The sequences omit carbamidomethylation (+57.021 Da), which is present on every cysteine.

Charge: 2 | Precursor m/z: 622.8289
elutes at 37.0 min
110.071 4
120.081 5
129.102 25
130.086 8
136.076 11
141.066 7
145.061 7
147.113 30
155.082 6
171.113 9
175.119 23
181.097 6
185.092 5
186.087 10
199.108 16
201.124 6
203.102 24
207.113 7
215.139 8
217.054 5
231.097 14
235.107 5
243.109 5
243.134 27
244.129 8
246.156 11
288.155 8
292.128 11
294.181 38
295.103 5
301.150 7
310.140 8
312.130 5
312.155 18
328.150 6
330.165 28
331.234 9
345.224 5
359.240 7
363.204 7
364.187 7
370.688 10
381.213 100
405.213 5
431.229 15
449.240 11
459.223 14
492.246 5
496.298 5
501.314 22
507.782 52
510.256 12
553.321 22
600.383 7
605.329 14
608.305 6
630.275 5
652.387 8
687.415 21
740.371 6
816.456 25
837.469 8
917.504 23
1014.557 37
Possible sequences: {"TEPTESVGVVAR": "99%"}
Error: +1.9 ppm | Share of listed intensity explained: 32% | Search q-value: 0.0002 | From protein: UDP-N-acetylglucosamine diphosphorylase (A0A0F7SUD9) | Residues: 296-307 | Organism: Phaffia rhodozyma | Neutral mass: 1243.643 Da | Order taken from the database: T1-E2, G8-V9
Peak annotations: y1 = 175.119 | y2 = 246.156 | y3 = 345.224 | y5 = 501.314 | y6 = 600.383 | y7 = 687.415 | y8 = 816.456 | y9 = 917.504 | y10 = 1014.557 | y10^2 = 507.782 | b2 = 231.097 | b3 = 328.150 | b3-H2O = 310.140 | a2 = 203.102 | internal SVG = 244.129

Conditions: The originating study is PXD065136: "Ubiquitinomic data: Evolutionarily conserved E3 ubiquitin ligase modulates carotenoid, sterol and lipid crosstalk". In terms of species, the sample is from Phaffia rhodozyma. The study asks how the E3 ubiquitin ligase PTR1 regulates carotenoid, sterol and lipid metabolism in the astaxanthin-producing yeast Xanthophyllomyces dendrorhous. Ubiquitinated peptides from wild-type strain CBS 6938 cells were compared with those from a PTR1-disrupted mutant. Sample conditions: strain: CBS 6938; genotype: wild type; material: cells; time: 12 h culture; extract: K-ε-GG ubiquitin remnant peptide enrichment. Enzymatic digestion was performed using trypsin. Instrument and fragmentation method: Q Exactive HF-X, HCD.